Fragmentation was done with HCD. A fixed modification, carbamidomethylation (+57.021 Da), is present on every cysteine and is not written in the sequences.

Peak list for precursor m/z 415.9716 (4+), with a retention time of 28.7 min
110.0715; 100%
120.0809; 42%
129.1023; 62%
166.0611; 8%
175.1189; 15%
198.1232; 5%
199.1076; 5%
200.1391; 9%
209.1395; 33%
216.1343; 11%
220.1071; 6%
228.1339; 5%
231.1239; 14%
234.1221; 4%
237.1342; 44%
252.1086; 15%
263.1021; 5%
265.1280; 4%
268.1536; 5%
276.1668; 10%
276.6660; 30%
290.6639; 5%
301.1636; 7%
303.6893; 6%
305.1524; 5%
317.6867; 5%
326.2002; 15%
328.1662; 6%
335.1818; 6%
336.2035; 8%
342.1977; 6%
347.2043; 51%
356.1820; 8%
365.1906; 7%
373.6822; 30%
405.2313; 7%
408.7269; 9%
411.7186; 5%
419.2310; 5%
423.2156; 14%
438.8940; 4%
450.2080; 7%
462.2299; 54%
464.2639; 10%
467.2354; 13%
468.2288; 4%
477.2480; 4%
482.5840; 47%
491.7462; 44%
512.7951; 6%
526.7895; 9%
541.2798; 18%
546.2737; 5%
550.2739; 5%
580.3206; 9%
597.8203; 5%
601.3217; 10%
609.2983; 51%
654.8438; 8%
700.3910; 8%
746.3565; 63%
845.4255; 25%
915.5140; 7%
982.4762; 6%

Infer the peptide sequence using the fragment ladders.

In neutral form, the 4+ precursor at m/z 415.9716 has a mass of 1659.857 Da.

The y series goes from the C-terminus, and its starting value is water plus a proton (19.018):
y1 175.1189: +156.1011 = R
y2 276.1668: +101.0479 = T
y3 347.2043: +71.0375 = A
y4 462.2299: +115.0256 = D
y5 609.2983: +147.0684 = F
y6 746.3565: +137.0582 = H
y7 845.4255: +99.0690 = V
y8 982.4762: +137.0507 = H
How far from the last y ion to MH+? 678.39 = a gap that this step does not resolve

b series read N-terminus first; origin at a proton (1.007):
b2 216.1343: +215.1270 = a mass that would fit K + S
b4 467.2354: +251.1011 = a mass that would fit H + N
b5 580.3206: +113.0852 = L/I
b? 915.5140: +335.1934 = a gap that this step does not resolve

b 580.3206 plus y 982.4762 differs from the neutral mass plus two protons by 99.08 = V

Putting the steps together: <gap 215.1270><gap 251.1011>LVHVHFDATR. This is not a full sequence. Each L may be isoleucine.

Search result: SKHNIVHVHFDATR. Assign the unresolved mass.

215.1270: SK, 215.127 by calculation
251.1011: HN, 251.102 by calculation
Calculated mass 1659.859 Da; observed 1659.857 Da.

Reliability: confident
What each peak is: 175.12 y1, 276.17 y2, 347.20 y3, 462.23 y4, 609.30 y5, 305.15 y5^2, 746.36 y6, 373.68 y6^2, 845.43 y7, 423.22 y7^2, 982.48 y8, 491.75 y8^2, 328.17 y8^3, 541.28 y9^2, 597.82 y10^2, 654.84 y11^2, 482.58 y12^3, 216.13 b2, 467.24 b4, 234.12 b4^2, 580.32 b5, 290.66 b5^2, 408.73 b7^2, 915.51 b8, 526.79 b9^2, 438.89 b11^3, 198.12 b2-H2O, 199.11 b2-NH3, 335.18 b3-H2O, 450.21 b4-NH3, 411.72 prec-NH3^4, 200.14 int(NI-CO), 209.14 int(VH-CO), 228.13 int(NI), 237.13 int(VH), 252.11 int(HN), 263.10 int(FD), 336.20 int(VHV), 365.19 int(HNI), 464.26 int(HNIV), 110.07 H immonium, 120.08 F immonium